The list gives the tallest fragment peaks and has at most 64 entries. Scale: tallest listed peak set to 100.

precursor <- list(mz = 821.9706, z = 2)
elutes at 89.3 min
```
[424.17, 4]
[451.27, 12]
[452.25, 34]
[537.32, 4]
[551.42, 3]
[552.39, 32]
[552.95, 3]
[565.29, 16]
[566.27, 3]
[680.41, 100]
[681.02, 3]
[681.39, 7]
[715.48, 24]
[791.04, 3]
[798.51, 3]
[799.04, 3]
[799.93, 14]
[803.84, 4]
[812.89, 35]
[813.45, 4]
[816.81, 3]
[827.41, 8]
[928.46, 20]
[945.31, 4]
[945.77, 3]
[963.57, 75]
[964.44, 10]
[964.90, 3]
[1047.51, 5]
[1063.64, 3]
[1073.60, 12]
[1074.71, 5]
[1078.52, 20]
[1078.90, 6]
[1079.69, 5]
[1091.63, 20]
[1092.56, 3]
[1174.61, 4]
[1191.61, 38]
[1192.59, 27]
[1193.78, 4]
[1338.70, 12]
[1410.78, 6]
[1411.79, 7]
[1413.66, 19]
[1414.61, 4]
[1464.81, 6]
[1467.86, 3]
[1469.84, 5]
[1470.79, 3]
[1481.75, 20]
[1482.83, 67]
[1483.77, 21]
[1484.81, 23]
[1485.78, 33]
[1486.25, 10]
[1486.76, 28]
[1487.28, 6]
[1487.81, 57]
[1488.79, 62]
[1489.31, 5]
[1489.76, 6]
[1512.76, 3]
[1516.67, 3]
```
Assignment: (+304.21)-FLDFTYTK(+304.21)
Match confidence: confident
Elemental formula: C67[13C]14H121N11[15N]4O20; Calculated mass: 1641.9263 Da; Protein's organism: Streptomyces formicae; Stretches of unproven order: none
Ions assigned: 424.17 [a1]; 451.27 [y1]; 452.25 [b1]; 537.32 [a2]; 552.39 [y2]; 565.29 [b2]; 566.27 [b2 isotope]; 680.41 [b3]; 715.48 [y3]; 798.51 [y4-H2O]; 812.89 [prec-H2O++]; 827.41 [b4]; 928.46 [b5]; 963.57 [y5]; 964.44 [y5 isotope]; 1063.64 [a6]; 1073.60 [b6-H2O]; 1074.71 [b6-H2O isotope]; 1078.52 [y6]; 1091.63 [b6]; 1092.56 [b6 isotope]; 1191.61 [y7]

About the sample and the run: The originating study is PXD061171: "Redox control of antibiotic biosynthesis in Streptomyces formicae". The material is from Streptomyces formicae. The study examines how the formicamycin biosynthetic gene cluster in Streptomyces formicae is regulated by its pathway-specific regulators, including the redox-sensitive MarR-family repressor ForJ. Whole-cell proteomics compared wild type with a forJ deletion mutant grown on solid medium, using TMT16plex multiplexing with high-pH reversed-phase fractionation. Sample details: material: whole-cell biomass; medium: SFM agar; time: 5 days growth. The protein sample was treated with trypsin for digestion. Instrument: Orbitrap Eclipse; fragmentation: CID. Fragment masses are of low resolution, good to about 0.5 m/z.